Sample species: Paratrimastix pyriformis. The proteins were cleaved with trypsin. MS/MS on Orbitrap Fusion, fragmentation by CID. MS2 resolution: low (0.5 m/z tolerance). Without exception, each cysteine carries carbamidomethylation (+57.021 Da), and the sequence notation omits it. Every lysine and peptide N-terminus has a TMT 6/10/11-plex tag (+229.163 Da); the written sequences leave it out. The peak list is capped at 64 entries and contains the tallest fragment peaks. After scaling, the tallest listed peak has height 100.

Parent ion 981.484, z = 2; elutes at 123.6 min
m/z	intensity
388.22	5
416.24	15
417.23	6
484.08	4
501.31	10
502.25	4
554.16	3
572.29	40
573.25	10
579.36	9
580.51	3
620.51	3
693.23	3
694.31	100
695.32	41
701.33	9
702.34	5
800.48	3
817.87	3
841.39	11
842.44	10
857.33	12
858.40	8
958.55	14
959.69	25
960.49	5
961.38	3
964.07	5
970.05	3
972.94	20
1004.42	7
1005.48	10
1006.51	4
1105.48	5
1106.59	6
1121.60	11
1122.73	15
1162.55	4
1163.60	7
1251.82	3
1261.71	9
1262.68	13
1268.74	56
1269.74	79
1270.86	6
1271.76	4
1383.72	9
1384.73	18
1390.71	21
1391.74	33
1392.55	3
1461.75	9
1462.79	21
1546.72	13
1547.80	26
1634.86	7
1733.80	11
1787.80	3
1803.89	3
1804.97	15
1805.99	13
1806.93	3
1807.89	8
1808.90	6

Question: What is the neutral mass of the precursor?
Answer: By the relation M = (m/z − 1.00728) × 2, M is 1960.953 Da.

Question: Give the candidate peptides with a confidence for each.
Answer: WYDFYTGVEAPATGR
Est. probability: 99%

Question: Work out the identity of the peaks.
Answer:
501.31 → y5
572.29 → y6
701.33 → y7
800.48 → y8
857.33 → y9
958.55 → y10
1121.60 → y11
1268.74 → y12
1383.72 → y13
1546.72 → y14
416.24 → b1
579.36 → b2
694.31 → b3
841.39 → b4
1004.42 → b5
1105.48 → b6
1162.55 → b7
1261.71 → b8
1390.71 → b9
1461.75 → b10
1787.80 → b14
388.22 → a1
417.23 → b1 isotope
573.25 → y6 isotope
580.51 → b2 isotope
695.32 → b3 isotope
702.34 → y7 isotope
858.40 → y9 isotope